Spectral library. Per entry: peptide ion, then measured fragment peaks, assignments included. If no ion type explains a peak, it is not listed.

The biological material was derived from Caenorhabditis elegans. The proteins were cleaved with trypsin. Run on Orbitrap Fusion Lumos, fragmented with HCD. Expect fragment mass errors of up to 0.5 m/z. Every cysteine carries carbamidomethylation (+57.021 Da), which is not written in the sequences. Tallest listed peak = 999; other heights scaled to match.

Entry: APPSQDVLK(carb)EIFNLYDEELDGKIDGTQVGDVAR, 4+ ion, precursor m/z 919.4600
<peaks>
345.22/212 y3
517.28/677 y5
518.46/168 y5 M+1
555.26/355 b10²⁺
616.34/318 y6
658.43/228 y13²⁺
695.44/213 b7
744.50/162 y7
887.09/752 b23³⁺
902.38/800 y9
903.56/247 y9 M+1
959.00/343 y18²⁺
979.41/161 b9
1017.54/429 y10
1040.65/999 y19²⁺
1066.58/160 b18²⁺
1123.16/339 b19²⁺
1130.58/264 y11
1131.58/406 y30-H2O³⁺ or y30-NH3³⁺
1154.48/604 y21²⁺
1227.78/417 y22²⁺
</peaks>
ID confidence: 0.85